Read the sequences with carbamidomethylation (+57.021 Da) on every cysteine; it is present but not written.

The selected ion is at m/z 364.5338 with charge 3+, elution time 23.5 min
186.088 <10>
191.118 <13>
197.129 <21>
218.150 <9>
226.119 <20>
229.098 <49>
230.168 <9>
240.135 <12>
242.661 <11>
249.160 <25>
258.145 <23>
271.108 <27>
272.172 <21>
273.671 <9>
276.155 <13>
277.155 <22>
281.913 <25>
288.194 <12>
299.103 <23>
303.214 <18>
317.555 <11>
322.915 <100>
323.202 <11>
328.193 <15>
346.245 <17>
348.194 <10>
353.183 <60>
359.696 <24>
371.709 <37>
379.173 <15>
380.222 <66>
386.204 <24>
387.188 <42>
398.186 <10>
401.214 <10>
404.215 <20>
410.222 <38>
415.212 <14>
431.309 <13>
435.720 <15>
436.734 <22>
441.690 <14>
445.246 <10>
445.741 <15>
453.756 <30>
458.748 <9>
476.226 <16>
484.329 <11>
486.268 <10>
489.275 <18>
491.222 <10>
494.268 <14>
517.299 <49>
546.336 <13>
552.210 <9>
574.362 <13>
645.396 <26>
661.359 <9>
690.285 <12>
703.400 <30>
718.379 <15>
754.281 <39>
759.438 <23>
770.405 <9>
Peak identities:
- y(2), 276.155
- y(3), 404.215
- y(4), 517.299
- y(5), 645.396
- y(5)^2+, 323.202
- y(6), 759.438
- y(6)^2+, 380.222
- y(7)^2+, 453.756
- y(8)^2+, 489.275
- b(2), 186.088
- y(2)-H2O, 258.145
- y(3)-H2O, 386.204
- y(3)-NH3, 387.188
- y(6)-NH3^2+, 371.709
- y(7)-NH3^2+, 445.246
Proposed sequence: NAFNKLQEK, 0.99
Elemental formula: C48H78N14O15
Calculated mass: 1090.5771 Da
Intensity explained: 30%
Backbone bonds with an ion: 7 of 8
Protein: Interleukin-10 (IL10, P22301)
Position in protein: 144-152
Residues the ladder does not order: E8-K9

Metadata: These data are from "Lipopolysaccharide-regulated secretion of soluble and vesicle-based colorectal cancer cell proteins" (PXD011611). The specimen is from Homo sapiens. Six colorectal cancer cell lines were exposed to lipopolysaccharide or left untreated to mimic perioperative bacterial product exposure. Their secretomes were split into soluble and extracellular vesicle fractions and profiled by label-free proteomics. Conditioned medium collected after 18 h ± LPS, concentrated, ultracentrifuged into EV pellet and soluble fraction; SDS-PAGE, lanes cut in 3 slices, in-gel trypsin digestion; nanoLC C18 60 min gradient, Q Exactive top-10 HCD DDA. Sample details: health: colorectal cancer. Digested with trypsin. Mass spectrometer Q Exactive, fragmentation HCD.